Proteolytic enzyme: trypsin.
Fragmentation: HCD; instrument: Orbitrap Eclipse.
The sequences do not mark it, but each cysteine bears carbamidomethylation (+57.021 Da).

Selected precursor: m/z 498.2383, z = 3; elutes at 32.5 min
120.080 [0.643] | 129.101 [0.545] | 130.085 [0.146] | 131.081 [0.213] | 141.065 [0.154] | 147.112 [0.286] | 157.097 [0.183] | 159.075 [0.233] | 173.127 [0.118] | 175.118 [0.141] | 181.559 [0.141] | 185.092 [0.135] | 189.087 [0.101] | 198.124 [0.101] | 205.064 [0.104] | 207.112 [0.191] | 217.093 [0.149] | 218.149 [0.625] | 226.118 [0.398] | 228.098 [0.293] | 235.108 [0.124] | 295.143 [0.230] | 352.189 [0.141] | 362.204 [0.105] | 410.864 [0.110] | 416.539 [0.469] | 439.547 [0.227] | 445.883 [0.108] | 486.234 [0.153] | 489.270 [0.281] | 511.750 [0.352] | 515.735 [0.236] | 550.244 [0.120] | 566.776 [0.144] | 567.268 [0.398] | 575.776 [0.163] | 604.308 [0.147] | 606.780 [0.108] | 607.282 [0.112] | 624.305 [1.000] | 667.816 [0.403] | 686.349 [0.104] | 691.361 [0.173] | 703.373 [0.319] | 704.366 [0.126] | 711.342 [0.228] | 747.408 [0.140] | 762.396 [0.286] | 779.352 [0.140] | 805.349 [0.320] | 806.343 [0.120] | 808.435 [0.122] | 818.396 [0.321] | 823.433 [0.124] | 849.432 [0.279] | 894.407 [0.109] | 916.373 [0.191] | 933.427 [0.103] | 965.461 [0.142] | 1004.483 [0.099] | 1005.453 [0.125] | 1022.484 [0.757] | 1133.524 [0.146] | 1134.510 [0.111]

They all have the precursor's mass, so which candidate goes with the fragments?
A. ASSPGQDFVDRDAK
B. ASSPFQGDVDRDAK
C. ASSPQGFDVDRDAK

C
How many b and y ions match? 12 for A, 12 for B and 15 for C.

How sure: very strong, 99%
Peak labels: 624.305 y11²⁺, 1022.484 y9, 120.080 imm F, 218.149 y2, 129.101 y1-H2O, 416.539 y11³⁺, 667.816 y12²⁺, 567.268 y10-NH3²⁺, 226.118 internal-PQ, 511.750 y9²⁺, 818.396 y7, 703.373 y6, 228.098 b3-H2O, 147.112 y1, 489.270 y4, 159.075 b2, 711.342 y13²⁺, 131.081 a2, 157.097 internal-SP-CO, 575.776 y10²⁺, 141.065 b2-H2O, 604.308 y5, 130.085 y1-NH3, 1133.524 y10-NH3, 566.776 y10-H2O²⁺, 965.461 y8, 352.189 y6²⁺, 185.092 internal-SP, 1005.453 y9-NH3, 686.349 y6-NH3, 198.124 internal-PQ-CO, 1004.483 y9-H2O
Probably mixed in: FSATEVTNK/2 at m/z 498.75, with 235.108 b2, 362.204 y3, 691.361 y6, 762.396 y7, 849.432 y8